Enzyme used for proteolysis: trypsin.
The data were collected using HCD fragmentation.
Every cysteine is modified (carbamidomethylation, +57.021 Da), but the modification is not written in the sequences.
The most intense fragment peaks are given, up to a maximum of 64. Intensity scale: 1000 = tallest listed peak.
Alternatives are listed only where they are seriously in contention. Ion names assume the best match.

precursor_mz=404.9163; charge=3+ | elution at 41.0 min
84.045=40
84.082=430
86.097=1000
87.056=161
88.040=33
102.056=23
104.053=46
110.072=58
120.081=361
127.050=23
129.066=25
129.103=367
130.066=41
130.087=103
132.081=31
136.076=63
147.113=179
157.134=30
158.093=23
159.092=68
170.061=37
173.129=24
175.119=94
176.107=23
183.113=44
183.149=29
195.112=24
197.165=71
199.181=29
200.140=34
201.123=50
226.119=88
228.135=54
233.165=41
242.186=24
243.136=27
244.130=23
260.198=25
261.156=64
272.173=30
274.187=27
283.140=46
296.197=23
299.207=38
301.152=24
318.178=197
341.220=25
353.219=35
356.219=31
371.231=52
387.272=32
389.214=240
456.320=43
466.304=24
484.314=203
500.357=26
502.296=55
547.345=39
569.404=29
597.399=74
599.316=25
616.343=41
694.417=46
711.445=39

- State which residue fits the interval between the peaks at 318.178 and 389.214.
  Peak-to-peak difference 71.036; matches alanine (A), residue mass 71.037.

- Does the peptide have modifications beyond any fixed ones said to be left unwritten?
  Modifications to report: none.

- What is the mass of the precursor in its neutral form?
  It comes to 1211.727 Da, via (m/z − 1.00728) × 3.

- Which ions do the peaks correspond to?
  147.113: y1, 261.156: y2, 318.178: y3, 389.214: y4, 195.112: y4++, 502.296: y5, 616.343: y6, 242.186: b2, 371.231: b3, 484.314: b4, 597.399: b5, 299.207: b5++, 711.445: b6, 129.103: y1-H2O, 130.087: y1-NH3, 244.130: y2-NH3, 301.152: y3-NH3, 599.316: y6-NH3, 353.219: b3-H2O, 466.304: b4-H2O, 694.417: b6-NH3, 456.320: a4, 569.404: a5, 129.066: int(AG), 200.140: int(LN-CO), 228.135: int(LN), 243.136: int(LE), 341.220: int(ILN), 356.219: int(LEI), 84.045: immonium E-H2O, 84.082: immonium K-NH3, 86.097: immonium L/I, 87.056: immonium N, 102.056: immonium E

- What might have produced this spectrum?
  KLEILNLAGNK
Assignment confidence: 99%

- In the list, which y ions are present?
  y1, y2, y3, y4, y5 and y6.

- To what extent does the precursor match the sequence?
  Using the theoretical m/z of 404.9152, one obtains an error of +2.7 ppm.